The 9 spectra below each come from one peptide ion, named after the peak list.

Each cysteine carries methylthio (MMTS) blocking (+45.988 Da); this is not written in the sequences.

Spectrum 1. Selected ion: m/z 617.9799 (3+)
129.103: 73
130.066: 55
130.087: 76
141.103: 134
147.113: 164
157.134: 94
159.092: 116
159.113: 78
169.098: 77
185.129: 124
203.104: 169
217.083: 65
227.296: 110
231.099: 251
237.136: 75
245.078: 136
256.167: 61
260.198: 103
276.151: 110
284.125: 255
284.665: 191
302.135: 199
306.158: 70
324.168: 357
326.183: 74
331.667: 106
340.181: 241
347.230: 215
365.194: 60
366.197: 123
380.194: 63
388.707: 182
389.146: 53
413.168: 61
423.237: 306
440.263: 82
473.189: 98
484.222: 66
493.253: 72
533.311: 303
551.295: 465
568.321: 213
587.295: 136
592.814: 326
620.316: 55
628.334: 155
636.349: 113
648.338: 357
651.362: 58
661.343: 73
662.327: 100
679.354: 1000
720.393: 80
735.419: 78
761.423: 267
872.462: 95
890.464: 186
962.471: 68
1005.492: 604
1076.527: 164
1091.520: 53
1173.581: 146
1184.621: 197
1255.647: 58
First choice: SVHVQQPADELDWSIK - 99%
Calculated mass: 1850.9163 Da | Error: +0.9 ppm | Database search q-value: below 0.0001
Peak assignments: y1-H2O at 129.103 | y1-NH3 at 130.087 | y1 at 147.113 | immonium W at 159.092 | a2 at 159.113 | b2-H2O at 169.098 | int. DE-CO at 217.083 | int. VH at 237.136 | int. DE at 245.078 | y2 at 260.198 | b5^2+ at 276.151 | int. PAD at 284.125 | b3-H2O at 306.158 | b3 at 324.168 | b6-NH3^2+ at 331.667 | b6^2+ at 340.181 | y3 at 347.230 | int. HVQ at 365.194 | b7-NH3^2+ at 380.194 | b7^2+ at 388.707 | int. DWS at 389.146 | int. PADE at 413.168 | b4 at 423.237 | int. DELD at 473.189 | int. HVQQ at 493.253 | y4 at 533.311 | b5 at 551.295 | y10^2+ at 587.295 | y5 at 648.338 | a6 at 651.362 | b6-H2O at 661.343 | b6-NH3 at 662.327 | b6 at 679.354 | y6 at 761.423 | y7-H2O at 872.462 | y7 at 890.464 | b9 at 962.471 | y8 at 1005.492 | y9 at 1076.527 | b10 at 1091.520 | y10 at 1173.581

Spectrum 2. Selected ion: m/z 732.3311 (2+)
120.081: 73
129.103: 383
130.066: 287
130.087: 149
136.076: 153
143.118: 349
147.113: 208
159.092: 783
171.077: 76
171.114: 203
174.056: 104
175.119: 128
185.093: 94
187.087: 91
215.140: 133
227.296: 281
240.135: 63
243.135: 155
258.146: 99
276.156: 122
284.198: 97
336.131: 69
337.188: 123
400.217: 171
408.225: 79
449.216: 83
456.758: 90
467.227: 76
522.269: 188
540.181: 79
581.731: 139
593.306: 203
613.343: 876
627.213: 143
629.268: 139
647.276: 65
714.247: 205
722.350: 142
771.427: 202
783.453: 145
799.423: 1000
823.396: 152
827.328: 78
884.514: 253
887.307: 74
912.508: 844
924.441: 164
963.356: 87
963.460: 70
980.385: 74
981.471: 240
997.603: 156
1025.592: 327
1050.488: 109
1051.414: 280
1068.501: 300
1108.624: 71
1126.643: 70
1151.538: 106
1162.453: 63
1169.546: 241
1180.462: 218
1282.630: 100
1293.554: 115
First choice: GILEAH(+15.99)LSSCDEK - 90%
Calculated mass: 1462.6432 Da | Error: +3.0 ppm | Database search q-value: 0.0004
Peak assignments: y1-H2O at 129.103 | y1-NH3 at 130.087 | a2 at 143.118 | y1 at 147.113 | b2 at 171.114 | y2-H2O at 258.146 | y2 at 276.156 | b3 at 284.198 | int. LEAH(+15.99) at 467.227 | y4 at 540.181 | y10-H2O^2+ at 581.731 | y5 at 627.213 | y11^2+ at 647.276 | y6 at 714.247 | y7 at 827.328 | y8-NH3 at 963.356 | y8 at 980.385 | y9 at 1051.414 | y10-H2O at 1162.453 | y10 at 1180.462 | y11 at 1293.554

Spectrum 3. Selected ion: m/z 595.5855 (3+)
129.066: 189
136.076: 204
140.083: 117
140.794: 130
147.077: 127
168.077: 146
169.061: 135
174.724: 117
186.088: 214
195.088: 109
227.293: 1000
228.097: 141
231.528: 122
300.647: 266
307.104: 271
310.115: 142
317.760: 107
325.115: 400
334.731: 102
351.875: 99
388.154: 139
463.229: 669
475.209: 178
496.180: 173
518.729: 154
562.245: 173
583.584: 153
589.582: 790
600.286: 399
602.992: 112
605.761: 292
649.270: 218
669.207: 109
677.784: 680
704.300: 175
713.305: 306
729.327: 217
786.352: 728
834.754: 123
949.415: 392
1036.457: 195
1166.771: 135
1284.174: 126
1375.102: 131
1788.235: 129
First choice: QGSSAGSSSSYGQ(+0.98)HGSGSR - 99%
Calculated mass: 1783.7357 Da | Error: -0.6 ppm | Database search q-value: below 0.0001
Peak assignments: int. AG at 129.066 | immonium Y at 136.076 | b2-H2O at 168.077 | b2-NH3 at 169.061 | b2 at 186.088 | int. HG at 195.088 | y6^2+ at 300.647 | y5 at 463.229 | y9^2+ at 475.209 | y10^2+ at 518.729 | y11^2+ at 562.245 | parent-H2O^3+ at 589.582 | y6 at 600.286 | y12^2+ at 605.761 | y13^2+ at 649.270 | y14^2+ at 677.784 | y15-H2O^2+ at 704.300 | y15^2+ at 713.305 | y7 at 729.327 | y8 at 786.352 | y9 at 949.415 | y10 at 1036.457

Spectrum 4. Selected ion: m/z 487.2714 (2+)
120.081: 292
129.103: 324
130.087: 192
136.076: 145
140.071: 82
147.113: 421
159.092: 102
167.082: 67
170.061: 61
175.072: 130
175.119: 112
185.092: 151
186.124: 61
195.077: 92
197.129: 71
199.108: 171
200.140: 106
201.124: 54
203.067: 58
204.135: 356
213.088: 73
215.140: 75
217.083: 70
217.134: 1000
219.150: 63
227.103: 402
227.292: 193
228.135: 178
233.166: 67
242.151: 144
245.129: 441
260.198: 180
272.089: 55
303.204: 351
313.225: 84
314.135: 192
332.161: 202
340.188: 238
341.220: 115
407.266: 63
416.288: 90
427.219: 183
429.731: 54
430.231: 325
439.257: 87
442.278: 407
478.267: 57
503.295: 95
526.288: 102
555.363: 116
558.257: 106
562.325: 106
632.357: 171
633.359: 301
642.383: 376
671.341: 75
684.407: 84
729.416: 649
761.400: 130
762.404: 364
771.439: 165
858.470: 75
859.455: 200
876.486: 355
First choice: PFSPEIVGK - 99%
Calculated mass: 972.5280 Da | Error: +0.2 ppm | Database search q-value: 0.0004
Peak assignments: immonium F at 120.081 | y1-H2O at 129.103 | y1-NH3 at 130.087 | y1 at 147.113 | int. SP-H2O at 167.082 | int. SP at 185.092 | y2-H2O at 186.124 | int. PE-CO at 199.108 | y2 at 204.135 | a2 at 217.134 | int. PE at 227.103 | b2 at 245.129 | y3 at 303.204 | int. SPE at 314.135 | b3 at 332.161 | int. PEI at 340.188 | y4 at 416.288 | int. SPEI at 427.219 | y8-NH3^2+ at 430.231 | int. PEIV at 439.257 | parent-H2O^2+ at 478.267 | b5 at 558.257 | y6 at 642.383 | b6 at 671.341 | y7 at 729.416 | y8-H2O at 858.470 | y8-NH3 at 859.455 | y8 at 876.486

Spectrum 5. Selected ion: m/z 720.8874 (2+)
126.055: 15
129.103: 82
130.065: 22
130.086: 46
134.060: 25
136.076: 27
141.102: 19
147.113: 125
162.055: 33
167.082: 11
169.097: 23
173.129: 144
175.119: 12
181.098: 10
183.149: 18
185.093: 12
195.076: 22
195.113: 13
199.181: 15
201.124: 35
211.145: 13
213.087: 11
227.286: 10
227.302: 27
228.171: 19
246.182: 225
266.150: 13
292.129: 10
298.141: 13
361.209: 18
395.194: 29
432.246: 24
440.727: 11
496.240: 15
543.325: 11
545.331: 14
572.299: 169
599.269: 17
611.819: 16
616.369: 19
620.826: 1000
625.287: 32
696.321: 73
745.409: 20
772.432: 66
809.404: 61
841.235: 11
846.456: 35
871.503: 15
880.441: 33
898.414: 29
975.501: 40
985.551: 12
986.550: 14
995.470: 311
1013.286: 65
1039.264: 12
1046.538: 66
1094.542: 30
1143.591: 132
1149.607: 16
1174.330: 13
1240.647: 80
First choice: TVPPAETEAIADVK - 90%
Calculated mass: 1439.7508 Da | Error: +6.6 ppm | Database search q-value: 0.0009
Peak assignments: y1-H2O at 129.103 | y1-NH3 at 130.086 | int. PA-CO at 141.102 | y1 at 147.113 | int. PA at 169.097 | a2 at 173.129 | int. PP at 195.113 | b2 at 201.124 | y2-H2O at 228.171 | y2 at 246.182 | int. PPA at 266.150 | int. PAE at 298.141 | y3 at 361.209 | int. PPAE at 395.194 | y4 at 432.246 | int. PPAET at 496.240 | y5 at 545.331 | y11^2+ at 572.299 | int. PAETEA at 599.269 | y12-H2O^2+ at 611.819 | y6 at 616.369 | y12^2+ at 620.826 | int. PPAETE at 625.287 | y7 at 745.409 | y8 at 846.456 | y9 at 975.501 | y10 at 1046.538 | y11 at 1143.591 | y12 at 1240.647

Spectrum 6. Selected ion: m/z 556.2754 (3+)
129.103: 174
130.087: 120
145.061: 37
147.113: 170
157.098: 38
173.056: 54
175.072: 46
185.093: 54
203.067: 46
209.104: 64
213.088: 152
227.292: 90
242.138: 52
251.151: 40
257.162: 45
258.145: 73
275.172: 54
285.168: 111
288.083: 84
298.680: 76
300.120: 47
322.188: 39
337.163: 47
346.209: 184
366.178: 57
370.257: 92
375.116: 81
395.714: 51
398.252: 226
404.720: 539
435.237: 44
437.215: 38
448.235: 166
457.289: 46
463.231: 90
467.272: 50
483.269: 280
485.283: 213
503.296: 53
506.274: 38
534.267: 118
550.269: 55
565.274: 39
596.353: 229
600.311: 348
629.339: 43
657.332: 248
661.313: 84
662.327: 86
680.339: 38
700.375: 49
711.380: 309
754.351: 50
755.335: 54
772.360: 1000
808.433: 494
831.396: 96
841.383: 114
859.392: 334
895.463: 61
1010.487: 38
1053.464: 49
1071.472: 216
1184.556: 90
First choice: RQLSN(+0.98)GDSPDIHAQK - 99%
Calculated mass: 1665.8071 Da | Error: -1.6 ppm | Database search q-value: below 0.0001
Peak assignments: y1-H2O at 129.103 | y1-NH3 at 130.087 | int. N(+0.98)G-CO at 145.061 | y1 at 147.113 | int. SP-CO at 157.098 | int. N(+0.98)G at 173.056 | int. SN(+0.98)-CO at 175.072 | int. SP at 185.093 | int. SN(+0.98) at 203.067 | int. HA at 209.104 | int. PD at 213.088 | y4^2+ at 242.138 | int. IH at 251.151 | y2-H2O at 257.162 | y2-NH3 at 258.145 | y2 at 275.172 | b2 at 285.168 | int. N(+0.98)GD at 288.083 | y5^2+ at 298.680 | int. DSP at 300.120 | int. IHA at 322.188 | int. HAQ at 337.163 | y3 at 346.209 | int. DIH at 366.178 | a3 at 370.257 | int. SN(+0.98)GD at 375.116 | y7-H2O^2+ at 395.714 | b3 at 398.252 | y7^2+ at 404.720 | int. DIHA at 437.215 | y8^2+ at 448.235 | a4 at 457.289 | int. PDIH at 463.231 | b4-H2O at 467.272 | y4 at 483.269 | b4 at 485.283 | int. PDIHA at 534.267 | parent-H2O^3+ at 550.269 | y5 at 596.353 | b5 at 600.311 | a6 at 629.339 | b6 at 657.332 | b12^2+ at 661.313 | int. PDIHAQ at 662.327 | y6 at 711.380 | b7-H2O at 754.351 | b7-NH3 at 755.335 | b7 at 772.360 | y7 at 808.433 | a8 at 831.396 | b8-H2O at 841.383 | b8 at 859.392 | y8 at 895.463 | y9 at 1010.487 | b10-H2O at 1053.464 | b10 at 1071.472 | b11 at 1184.556

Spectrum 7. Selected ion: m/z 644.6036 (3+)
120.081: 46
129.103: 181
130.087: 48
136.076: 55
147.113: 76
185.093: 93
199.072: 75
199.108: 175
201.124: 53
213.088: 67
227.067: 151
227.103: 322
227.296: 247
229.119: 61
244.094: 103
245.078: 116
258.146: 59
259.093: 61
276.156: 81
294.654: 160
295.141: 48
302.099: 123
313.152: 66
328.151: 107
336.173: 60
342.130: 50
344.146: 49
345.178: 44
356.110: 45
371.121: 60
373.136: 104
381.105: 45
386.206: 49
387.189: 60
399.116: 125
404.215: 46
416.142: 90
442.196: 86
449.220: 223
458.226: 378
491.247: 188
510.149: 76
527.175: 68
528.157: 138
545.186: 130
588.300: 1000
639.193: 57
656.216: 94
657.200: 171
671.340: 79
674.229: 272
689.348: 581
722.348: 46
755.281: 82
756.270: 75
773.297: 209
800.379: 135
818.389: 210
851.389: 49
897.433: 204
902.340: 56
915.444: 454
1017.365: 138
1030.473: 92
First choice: N(+0.98)GENEEVEDPETPSQEK - 95%
Calculated mass: 1930.7916 Da | Error: -1.4 ppm | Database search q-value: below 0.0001
Peak assignments: y1-H2O at 129.103 | y1-NH3 at 130.087 | y1 at 147.113 | int. PS at 185.093 | int. TP at 199.108 | int. EV-CO at 201.124 | int. DP at 213.088 | int. ED-H2O at 227.067 | int. PE at 227.103 | int. EV at 229.119 | int. EN at 244.094 | int. ED at 245.078 | y2-H2O at 258.146 | int. EE at 259.093 | y2 at 276.156 | y5^2+ at 294.654 | int. PSQ-H2O at 295.141 | b3 at 302.099 | int. PSQ at 313.152 | int. PET at 328.151 | y6-H2O^2+ at 336.173 | int. EDP at 342.130 | int. VED at 344.146 | y6^2+ at 345.178 | int. ENE at 373.136 | y3-H2O at 386.206 | y3-NH3 at 387.189 | b4-NH3 at 399.116 | y3 at 404.215 | b4 at 416.142 | int. PSQE at 442.196 | y8-H2O^2+ at 449.220 | y8^2+ at 458.226 | y4 at 491.247 | b5-H2O at 527.175 | b5-NH3 at 528.157 | b5 at 545.186 | y5 at 588.300 | b6-H2O at 656.216 | b6-NH3 at 657.200 | y6-H2O at 671.340 | b6 at 674.229 | y6 at 689.348 | b7-H2O at 755.281 | b7-NH3 at 756.270 | b7 at 773.297 | y7-H2O at 800.379 | y7 at 818.389 | y8-H2O at 897.433 | b8 at 902.340 | y8 at 915.444 | b9 at 1017.365 | y9 at 1030.473

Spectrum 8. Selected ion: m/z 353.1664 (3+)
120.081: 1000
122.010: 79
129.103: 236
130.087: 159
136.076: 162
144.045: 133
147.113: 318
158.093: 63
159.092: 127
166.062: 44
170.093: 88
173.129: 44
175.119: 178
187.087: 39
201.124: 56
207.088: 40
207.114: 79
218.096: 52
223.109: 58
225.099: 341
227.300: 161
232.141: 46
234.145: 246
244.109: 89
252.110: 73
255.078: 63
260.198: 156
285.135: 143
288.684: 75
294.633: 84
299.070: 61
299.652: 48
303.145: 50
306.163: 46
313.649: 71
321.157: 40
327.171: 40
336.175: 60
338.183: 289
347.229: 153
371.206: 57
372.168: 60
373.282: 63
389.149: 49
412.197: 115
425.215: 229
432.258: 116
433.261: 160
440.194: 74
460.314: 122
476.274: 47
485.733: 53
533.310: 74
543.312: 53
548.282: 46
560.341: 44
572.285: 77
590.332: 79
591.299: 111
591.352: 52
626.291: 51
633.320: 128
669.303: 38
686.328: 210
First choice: SFHNFSYR - 99%
Calculated mass: 1056.4777 Da | Error: -0.3 ppm | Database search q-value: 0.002
Peak assignments: immonium F at 120.081 | immonium Y at 136.076 | y1-NH3 at 158.093 | y1 at 175.119 | a2 at 207.114 | y2-NH3 at 321.157 | y2 at 338.183 | b3 at 372.168 | y6^2+ at 412.197 | y3 at 425.215 | y7^2+ at 485.733 | y4 at 572.285 | y5-NH3 at 669.303 | y5 at 686.328

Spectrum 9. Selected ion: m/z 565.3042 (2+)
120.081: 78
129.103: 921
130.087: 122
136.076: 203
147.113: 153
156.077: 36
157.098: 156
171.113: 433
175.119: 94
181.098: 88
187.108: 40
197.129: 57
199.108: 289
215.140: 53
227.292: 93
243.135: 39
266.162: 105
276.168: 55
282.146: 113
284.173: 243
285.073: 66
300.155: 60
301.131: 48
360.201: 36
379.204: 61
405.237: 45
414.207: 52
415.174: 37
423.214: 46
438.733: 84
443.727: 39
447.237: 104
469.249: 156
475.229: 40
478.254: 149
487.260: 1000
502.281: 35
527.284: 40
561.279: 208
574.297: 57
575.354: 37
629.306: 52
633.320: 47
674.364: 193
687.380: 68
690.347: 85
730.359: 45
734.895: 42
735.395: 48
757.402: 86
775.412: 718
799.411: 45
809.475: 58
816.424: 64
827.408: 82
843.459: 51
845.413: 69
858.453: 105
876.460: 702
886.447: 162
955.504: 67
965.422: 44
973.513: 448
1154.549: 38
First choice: GVPTTINYHK - 99%
Calculated mass: 1128.5928 Da | Error: +1.0 ppm | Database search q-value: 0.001
Peak assignments: a2 at 129.103 | y1-NH3 at 130.087 | immonium Y at 136.076 | y1 at 147.113 | b2 at 157.098 | int. PT-CO at 171.113 | int. PT-H2O at 181.098 | int. VP at 197.129 | int. PT at 199.108 | int. TI at 215.140 | y2-H2O at 266.162 | int. PTT-H2O at 282.146 | y2 at 284.173 | int. PTT at 300.155 | int. YH at 301.131 | y6-H2O^2+ at 379.204 | int. NYH at 415.174 | y7^2+ at 438.733 | y3 at 447.237 | y8-H2O^2+ at 478.254 | y8^2+ at 487.260 | int. PTTIN at 527.284 | y4 at 561.279 | y5 at 674.364 | int. PTTINY at 690.347 | y6-H2O at 757.402 | y6 at 775.412 | y7-H2O at 858.453 | y7 at 876.460 | y8-H2O at 955.504 | y8 at 973.513

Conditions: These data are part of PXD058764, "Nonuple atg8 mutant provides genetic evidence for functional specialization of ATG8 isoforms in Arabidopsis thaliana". Organism: Arabidopsis thaliana. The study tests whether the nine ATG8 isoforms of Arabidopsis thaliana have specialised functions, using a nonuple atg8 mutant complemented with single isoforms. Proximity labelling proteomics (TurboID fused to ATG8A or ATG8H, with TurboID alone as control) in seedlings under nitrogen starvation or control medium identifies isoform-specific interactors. The sample: strain: Col-0; material: seedlings, 7-day-old; extract: streptavidin pull-down of biotinylated proteins, on-bead trypsin digest. Proteolytic enzyme: trypsin. The mass spectrometer used was Orbitrap Exploris 480, with HCD as the fragmentation method.